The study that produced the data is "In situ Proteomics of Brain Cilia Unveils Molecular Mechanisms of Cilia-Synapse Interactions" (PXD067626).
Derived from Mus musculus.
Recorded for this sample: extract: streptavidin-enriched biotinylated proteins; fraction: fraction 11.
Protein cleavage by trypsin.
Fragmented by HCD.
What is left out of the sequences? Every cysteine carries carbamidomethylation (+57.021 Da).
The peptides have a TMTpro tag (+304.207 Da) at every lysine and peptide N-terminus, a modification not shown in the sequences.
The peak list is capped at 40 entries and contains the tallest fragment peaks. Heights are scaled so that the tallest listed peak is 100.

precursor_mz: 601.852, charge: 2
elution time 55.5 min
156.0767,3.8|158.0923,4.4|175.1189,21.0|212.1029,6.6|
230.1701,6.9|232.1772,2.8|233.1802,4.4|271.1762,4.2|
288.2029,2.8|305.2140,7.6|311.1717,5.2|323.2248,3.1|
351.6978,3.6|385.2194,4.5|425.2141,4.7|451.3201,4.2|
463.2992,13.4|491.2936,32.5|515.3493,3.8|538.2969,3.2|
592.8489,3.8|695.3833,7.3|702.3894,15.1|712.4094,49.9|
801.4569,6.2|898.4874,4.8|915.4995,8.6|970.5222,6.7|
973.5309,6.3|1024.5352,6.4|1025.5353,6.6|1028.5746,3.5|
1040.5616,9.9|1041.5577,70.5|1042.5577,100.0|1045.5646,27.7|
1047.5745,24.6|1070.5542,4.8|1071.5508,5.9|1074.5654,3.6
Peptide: WPNVNLR
Assignment confidence: confident, 99%
PTMs: only the fixed ones; Formula: C49[13C]7H88N14[15N]2O13; Bond coverage: 5 of 6; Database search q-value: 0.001; Source protein: Rapamycin-insensitive companion of mTOR (Rictor, Q6QI06); Location: 557-563; Taxon: Mus musculus; Observed mass: 1201.689 Da
Explained peaks:
* 175.1189 = y1
* 288.2029 = y2
* 712.4094 = y6
* 491.2936 = b1
* 702.3894 = b3
* 801.4569 = b4
* 915.4995 = b5
* 1028.5746 = b6
* 158.0923 = y1-NH3
* 271.1762 = y2-NH3
* 385.2194 = y3-NH3
* 695.3833 = y6-NH3
* 463.2992 = a1
* 592.8489 = parent-H2O^2+
* 311.1717 = PNV internal
* 425.2141 = PNVN internal
* 538.2969 = PNVNL internal
* 305.2140 = intact tag